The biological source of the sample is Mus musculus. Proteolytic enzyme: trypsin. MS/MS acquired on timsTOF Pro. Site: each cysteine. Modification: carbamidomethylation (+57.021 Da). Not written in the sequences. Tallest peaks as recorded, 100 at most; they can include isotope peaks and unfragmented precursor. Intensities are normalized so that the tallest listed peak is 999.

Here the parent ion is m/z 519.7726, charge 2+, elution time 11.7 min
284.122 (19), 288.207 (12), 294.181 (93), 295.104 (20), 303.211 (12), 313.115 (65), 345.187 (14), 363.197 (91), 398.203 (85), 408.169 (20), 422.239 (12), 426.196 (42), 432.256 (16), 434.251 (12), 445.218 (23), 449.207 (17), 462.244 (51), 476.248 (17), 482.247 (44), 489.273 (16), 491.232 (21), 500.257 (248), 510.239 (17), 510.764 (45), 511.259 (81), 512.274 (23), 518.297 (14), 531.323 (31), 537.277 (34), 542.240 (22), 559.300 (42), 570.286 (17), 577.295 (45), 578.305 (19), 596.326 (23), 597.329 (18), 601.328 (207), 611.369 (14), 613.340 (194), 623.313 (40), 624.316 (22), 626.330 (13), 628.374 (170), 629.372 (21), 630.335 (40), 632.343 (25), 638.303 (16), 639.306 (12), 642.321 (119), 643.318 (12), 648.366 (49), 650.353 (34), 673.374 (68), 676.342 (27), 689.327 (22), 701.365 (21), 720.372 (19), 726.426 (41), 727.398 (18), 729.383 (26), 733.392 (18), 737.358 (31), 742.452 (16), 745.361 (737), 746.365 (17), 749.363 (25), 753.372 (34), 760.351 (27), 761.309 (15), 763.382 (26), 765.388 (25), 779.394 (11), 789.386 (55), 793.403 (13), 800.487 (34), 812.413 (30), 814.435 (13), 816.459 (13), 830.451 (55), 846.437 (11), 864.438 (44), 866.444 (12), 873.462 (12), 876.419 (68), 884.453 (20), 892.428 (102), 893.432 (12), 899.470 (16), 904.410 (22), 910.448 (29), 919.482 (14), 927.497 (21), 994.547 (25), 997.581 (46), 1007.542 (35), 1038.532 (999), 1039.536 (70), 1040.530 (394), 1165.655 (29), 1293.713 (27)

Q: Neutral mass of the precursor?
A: 1037.531 Da, from (m/z − 1.00728) × 2.

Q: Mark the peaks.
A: 284.12 int. PAD, 294.18 y2, 434.25 a4, 445.22 b4-NH3, 462.24 b4, 510.76 precursor-H2O^2, 511.26 precursor-NH3^2, 537.28 int. PRPAD, 559.30 b5, 577.30 y5, 630.34 b6, 733.39 y6, 745.36 b7, 746.37 b7 isotope, 830.45 y7, 864.44 a8, 892.43 b8, 893.43 b8 isotope, 927.50 y8, 1038.53 precursor, 1039.54 precursor isotope

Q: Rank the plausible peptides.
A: (-17.03)-QPPRPADFK 99%

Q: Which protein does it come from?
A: Ras-related protein Rab-12 (Rab12, P35283), residues 33 to 41.

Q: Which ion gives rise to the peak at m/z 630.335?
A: The peak at m/z 630.335 belongs to b6, i.e. the first 6 residues (QPPRPA), charge 1+.

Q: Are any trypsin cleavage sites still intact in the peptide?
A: The peptide contains none.

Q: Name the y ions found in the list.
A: y2, y5, y6, y7 and y8.